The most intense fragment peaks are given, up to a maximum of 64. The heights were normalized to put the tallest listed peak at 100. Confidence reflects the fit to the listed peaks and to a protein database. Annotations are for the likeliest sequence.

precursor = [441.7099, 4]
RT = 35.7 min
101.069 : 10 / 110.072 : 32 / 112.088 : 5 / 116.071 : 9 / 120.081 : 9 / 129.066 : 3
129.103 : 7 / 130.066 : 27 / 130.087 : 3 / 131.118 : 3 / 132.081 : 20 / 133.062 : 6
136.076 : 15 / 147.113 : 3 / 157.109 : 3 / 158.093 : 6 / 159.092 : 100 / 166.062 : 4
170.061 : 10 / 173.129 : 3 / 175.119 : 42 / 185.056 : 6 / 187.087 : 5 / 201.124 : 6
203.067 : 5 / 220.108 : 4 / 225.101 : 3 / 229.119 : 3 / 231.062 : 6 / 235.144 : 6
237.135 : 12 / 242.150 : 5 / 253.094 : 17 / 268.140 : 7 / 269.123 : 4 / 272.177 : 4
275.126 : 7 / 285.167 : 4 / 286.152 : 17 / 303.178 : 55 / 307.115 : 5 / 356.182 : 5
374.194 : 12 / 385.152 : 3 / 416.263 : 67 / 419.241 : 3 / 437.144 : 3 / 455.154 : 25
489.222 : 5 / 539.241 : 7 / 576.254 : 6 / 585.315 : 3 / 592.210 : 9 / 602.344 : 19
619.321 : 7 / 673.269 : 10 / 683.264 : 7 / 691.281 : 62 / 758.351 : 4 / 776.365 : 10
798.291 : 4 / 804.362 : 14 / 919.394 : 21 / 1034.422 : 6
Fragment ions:
- y1 +R, 175.119
- y2 +Q, 303.178
- y3 +I, 416.263
- y4 +W, 602.344
- b2 +VH, 237.135
- b3 +H, 374.194
- b4 +D, 489.222
- b5 +S, 576.254
- b6 +D, 691.281
- b7 +L, 804.362
- b8 +D, 919.394
- b9 +D, 1034.422
- y1-H2O, 157.109
- y1-NH3, 158.093
- y2-H2O, 285.167
- y2-NH3, 286.152
- y4-NH3, 585.315
- b3-H2O, 356.182
- b6-H2O, 673.269
- internal DS-H2O, 185.056
- internal DL-CO, 201.124
- internal DS, 203.067
- internal HD-CO, 225.101
- internal DL, 229.119
- internal DD, 231.062
- internal IQ, 242.150
- internal HD, 253.094
- internal HH, 275.126
- internal HDSD, 455.154
- immonium H, 110.072
- immonium R-NH3, 112.088
- immonium W, 159.092
Possible peptides:
* VHHDSDLDDQWIQR [99%]
Modified residues: none
Precursor mass error: +4.6 ppm
Explained intensity: 72%
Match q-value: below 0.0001

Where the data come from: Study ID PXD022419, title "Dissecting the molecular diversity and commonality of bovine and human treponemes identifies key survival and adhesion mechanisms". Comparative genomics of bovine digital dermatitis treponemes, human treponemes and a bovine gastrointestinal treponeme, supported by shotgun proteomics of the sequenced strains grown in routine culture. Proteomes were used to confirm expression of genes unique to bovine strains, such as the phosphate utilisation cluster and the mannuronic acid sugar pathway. enzyme=trypsin. MS used: Q Exactive.